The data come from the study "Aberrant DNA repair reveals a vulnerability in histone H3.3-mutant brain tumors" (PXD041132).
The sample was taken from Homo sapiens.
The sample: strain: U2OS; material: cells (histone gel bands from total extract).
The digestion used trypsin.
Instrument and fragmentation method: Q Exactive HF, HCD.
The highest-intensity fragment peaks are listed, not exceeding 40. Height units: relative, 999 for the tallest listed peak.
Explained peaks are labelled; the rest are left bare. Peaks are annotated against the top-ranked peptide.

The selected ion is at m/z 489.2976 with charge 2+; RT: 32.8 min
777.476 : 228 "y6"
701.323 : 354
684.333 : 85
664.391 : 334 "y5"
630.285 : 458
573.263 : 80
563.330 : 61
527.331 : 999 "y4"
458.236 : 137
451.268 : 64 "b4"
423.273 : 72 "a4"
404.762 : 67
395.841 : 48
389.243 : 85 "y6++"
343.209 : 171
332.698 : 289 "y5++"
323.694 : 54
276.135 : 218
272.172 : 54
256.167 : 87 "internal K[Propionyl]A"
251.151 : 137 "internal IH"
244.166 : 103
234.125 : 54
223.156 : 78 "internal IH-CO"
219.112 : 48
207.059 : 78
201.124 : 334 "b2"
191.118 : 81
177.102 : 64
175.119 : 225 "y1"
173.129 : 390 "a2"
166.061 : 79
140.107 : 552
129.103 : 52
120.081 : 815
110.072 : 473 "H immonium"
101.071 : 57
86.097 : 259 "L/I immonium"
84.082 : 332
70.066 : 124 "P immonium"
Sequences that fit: {"TVIHPK[Propionyl]AR": "85%"}
Modifications: propionylation on K6; Error: -1.2 ppm; Matched intensity: 50%; Backbone bonds with an ion: 4 of 7; Source protein: Dynactin subunit 6 (DCTN6, O00399); Taxon: Homo sapiens; Neutral mass: 976.581 Da; Stretches of unproven order: T1-V2, P5-A7